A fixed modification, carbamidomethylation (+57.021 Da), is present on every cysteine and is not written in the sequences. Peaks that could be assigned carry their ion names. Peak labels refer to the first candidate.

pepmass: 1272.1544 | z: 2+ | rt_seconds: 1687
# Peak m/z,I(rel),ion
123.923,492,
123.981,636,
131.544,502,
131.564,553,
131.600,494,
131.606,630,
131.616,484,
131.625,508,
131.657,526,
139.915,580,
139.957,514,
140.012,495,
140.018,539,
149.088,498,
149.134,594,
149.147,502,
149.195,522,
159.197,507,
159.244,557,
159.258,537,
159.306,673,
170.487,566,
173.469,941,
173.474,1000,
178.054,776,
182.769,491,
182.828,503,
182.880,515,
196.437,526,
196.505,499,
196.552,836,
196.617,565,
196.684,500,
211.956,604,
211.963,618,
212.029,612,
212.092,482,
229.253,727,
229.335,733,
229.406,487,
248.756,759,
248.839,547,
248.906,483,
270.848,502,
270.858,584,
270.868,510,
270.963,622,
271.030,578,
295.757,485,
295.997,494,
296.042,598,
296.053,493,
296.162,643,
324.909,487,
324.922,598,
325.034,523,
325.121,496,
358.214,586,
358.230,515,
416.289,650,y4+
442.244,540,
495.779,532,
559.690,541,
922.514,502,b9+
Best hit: GIRPALQADGGDIELVDYEDGIVK
ID confidence: tentative, 60%

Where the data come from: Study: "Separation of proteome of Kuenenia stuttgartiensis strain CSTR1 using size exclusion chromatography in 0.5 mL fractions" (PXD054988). The biological material was derived from Candidatus Kuenenia stuttgartensis. Sample details: run type: fraction series; strain: CSTR1; material: cell extract; extract: size exclusion fraction F18 (0.5 mL); fraction: F18. Protein cleavage by trypsin. Setup: Orbitrap Fusion, HCD.